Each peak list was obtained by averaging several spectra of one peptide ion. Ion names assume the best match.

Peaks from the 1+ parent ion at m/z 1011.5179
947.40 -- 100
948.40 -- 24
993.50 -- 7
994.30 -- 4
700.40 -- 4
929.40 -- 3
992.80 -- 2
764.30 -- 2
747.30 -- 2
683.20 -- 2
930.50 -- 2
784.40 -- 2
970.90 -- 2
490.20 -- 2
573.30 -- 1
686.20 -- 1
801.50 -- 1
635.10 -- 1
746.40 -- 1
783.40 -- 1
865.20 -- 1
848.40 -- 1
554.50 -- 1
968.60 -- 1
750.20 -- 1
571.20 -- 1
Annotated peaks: nothing assigned
Candidates: {"FNLM(+15.99)LETK": "90%"}
Mods: oxidation on M4; Formula: C45H74N10O14S; Share of listed intensity explained: 0%; Protein match: Dihydrolipoyl dehydrogenase (lpdA, P0A9P0); Location: 230-237; Species: Escherichia coli

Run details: The analysed material came from Escherichia coli. Peptide fragmentation: CID. The fragment scans are low resolution (about ±0.5 m/z).